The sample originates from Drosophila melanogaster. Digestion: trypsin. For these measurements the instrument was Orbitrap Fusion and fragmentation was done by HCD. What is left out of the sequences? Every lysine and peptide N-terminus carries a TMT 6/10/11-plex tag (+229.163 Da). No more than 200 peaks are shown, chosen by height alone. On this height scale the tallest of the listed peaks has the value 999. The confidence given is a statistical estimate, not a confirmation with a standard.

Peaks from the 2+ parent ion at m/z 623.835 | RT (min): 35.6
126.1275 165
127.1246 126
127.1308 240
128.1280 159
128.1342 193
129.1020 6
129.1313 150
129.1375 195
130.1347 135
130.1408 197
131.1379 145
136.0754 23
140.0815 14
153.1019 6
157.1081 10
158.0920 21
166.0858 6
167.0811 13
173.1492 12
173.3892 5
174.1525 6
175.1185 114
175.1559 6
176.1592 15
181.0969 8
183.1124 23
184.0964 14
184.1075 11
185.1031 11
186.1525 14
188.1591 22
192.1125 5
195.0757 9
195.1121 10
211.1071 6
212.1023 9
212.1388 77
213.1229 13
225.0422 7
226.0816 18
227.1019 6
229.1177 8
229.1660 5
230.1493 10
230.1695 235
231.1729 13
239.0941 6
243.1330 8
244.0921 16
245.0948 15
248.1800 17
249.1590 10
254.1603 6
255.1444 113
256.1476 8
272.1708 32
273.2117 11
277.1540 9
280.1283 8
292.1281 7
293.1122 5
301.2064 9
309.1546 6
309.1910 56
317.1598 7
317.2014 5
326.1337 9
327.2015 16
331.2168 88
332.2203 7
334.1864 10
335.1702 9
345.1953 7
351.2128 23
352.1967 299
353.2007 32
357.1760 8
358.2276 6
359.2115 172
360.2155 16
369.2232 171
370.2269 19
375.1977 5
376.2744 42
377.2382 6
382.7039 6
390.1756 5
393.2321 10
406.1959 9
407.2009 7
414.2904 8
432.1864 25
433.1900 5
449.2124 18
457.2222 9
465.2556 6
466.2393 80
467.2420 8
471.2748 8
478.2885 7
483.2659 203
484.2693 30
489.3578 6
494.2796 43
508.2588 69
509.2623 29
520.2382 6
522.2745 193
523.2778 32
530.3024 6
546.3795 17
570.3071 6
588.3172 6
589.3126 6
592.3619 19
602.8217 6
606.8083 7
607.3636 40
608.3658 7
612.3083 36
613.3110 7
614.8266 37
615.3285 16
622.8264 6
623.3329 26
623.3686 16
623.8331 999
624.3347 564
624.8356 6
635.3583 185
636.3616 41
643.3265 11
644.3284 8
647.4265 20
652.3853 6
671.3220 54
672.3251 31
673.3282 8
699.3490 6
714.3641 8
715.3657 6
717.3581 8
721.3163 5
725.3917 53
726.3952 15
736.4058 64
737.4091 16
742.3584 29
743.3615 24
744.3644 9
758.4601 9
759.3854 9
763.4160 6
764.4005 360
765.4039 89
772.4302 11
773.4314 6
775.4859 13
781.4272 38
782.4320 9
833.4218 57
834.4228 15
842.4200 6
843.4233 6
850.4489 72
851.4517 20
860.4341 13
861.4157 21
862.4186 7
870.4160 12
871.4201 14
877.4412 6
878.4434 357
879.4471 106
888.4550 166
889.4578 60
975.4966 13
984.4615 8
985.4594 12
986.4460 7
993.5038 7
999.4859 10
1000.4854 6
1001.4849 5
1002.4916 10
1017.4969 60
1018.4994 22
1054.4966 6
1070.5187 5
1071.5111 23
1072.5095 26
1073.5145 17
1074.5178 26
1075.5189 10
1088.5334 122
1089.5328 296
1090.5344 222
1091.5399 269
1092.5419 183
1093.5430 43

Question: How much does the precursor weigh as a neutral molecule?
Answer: 1245.655 Da; that is (m/z − 1.00728) times 2.

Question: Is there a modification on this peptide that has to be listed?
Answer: No, none to report.

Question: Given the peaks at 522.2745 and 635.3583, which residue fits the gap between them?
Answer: The interval measures 113.0838 and matches leucine or isoleucine (L/I), residue mass 113.0841.

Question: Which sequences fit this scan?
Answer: EYLENPPR
Reliability: secure

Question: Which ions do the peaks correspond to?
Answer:
126.1275 → reporter
127.1246 → reporter
127.1308 → reporter
128.1280 → reporter
128.1342 → reporter
129.1313 → reporter
129.1375 → reporter
130.1347 → reporter
130.1408 → reporter
131.1379 → reporter
136.0754 → immonium Y
157.1081 → y1-H2O+
158.0920 → y1-NH3+
175.1185 → y1+
184.1075 → int(NP-CO)
195.1121 → int(PP)
212.1023 → int(NP)
226.0816 → int(EN-H2O)
230.1695 → cleaved tag
231.1729 → cleaved tag isotope
243.1330 → int(LE)
244.0921 → int(EN)
249.1590 → int(YL-CO)
254.1603 → y2-H2O+
255.1444 → y2-NH3+
256.1476 → y2-NH3+ isotope
272.1708 → y2+
277.1540 → int(YL)
309.1546 → int(NPP)
331.2168 → a1+
332.2203 → a1+ isotope
351.2128 → y3-H2O+
352.1967 → y3-NH3+
353.2007 → y3-NH3+ isotope
357.1760 → int(LEN)
359.2115 → b1+
360.2155 → b1+ isotope
369.2232 → y3+
370.2269 → y3+ isotope
406.1959 → int(YLE)
465.2556 → y4-H2O+
466.2393 → y4-NH3+
467.2420 → y4-NH3+ isotope
483.2659 → y4+
484.2693 → y4+ isotope
494.2796 → a2+
520.2382 → int(YLEN)
522.2745 → b2+
523.2778 → b2+ isotope
607.3636 → a3+
608.3658 → a3+ isotope
612.3083 → y5+
613.3110 → y5+ isotope
614.8266 → parent-H2O++
615.3285 → parent-H2O++ isotope
623.8331 → parent++
624.3347 → parent++ isotope
624.8356 → parent++ 2nd isotope
635.3583 → b3+
636.3616 → b3+ isotope
725.3917 → y6+
726.3952 → y6+ isotope
736.4058 → a4+
737.4091 → a4+ isotope
764.4005 → b4+
765.4039 → b4+ isotope
850.4489 → a5+
851.4517 → a5+ isotope
860.4341 → b5-H2O+
861.4157 → b5-NH3+
862.4186 → b5-NH3+ isotope
871.4201 → y7-NH3+
878.4434 → b5+
879.4471 → b5+ isotope
888.4550 → y7+
889.4578 → y7+ isotope
975.4966 → b6+

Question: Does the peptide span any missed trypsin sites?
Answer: No missed sites.

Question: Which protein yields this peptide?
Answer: Probable nucleoporin Nup54 (Nup54, Q9V6B9), residues 404 to 411; the same sequence is also encoded elsewhere (other genes: 1).